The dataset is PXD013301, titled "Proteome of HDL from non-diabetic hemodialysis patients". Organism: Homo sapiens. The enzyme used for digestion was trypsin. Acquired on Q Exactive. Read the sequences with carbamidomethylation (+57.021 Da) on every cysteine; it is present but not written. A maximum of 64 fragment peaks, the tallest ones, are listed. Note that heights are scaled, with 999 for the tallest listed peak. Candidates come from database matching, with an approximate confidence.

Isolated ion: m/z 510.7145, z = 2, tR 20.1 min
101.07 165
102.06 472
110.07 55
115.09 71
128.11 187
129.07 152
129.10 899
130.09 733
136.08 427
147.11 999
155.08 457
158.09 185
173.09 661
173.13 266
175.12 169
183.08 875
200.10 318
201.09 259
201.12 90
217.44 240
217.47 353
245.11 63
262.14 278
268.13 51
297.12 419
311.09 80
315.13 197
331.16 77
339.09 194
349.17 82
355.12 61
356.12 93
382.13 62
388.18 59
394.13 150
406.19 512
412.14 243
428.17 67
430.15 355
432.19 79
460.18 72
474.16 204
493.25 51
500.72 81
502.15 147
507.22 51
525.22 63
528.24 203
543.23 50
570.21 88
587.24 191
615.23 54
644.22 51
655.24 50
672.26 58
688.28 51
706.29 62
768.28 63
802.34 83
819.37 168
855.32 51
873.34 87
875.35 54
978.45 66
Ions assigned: no assignments
Proposed peptide: no peptide assigned